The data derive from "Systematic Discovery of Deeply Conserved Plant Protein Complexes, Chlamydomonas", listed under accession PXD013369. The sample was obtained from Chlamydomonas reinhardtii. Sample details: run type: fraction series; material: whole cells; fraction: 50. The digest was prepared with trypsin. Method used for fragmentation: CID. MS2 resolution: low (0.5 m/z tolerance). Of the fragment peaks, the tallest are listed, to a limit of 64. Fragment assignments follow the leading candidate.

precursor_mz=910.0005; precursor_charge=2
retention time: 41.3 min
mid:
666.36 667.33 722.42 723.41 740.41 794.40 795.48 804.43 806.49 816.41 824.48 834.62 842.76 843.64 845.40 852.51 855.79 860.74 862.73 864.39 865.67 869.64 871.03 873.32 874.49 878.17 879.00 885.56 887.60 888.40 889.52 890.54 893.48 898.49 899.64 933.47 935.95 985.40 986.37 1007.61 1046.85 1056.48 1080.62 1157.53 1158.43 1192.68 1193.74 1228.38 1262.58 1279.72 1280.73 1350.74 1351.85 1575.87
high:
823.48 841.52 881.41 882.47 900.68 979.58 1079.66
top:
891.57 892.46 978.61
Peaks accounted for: b8-H2O at 722.42 | b8-NH3 at 723.41 | b8 at 740.41 | y8 at 794.40 | b9-H2O at 823.48 | b9 at 841.52 | y9 at 881.41 | parent-H2O++ at 900.68 | y10 at 978.61 | y10 isotope at 979.58 | b11-H2O at 1007.61 | y11 at 1079.66 | y11 isotope at 1080.62 | y12 at 1192.68 | y13 at 1279.72 | y13 isotope at 1280.73 | y14 at 1350.74 | y14 isotope at 1351.85 | b17 at 1575.87
Call: PASNVASLTPSPAPTALPK
Conf.: secure
Modified residues: none | Precursor error: -1.2 ppm | Explained intensity: 40% | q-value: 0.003 | Observed mass: 1817.986 Da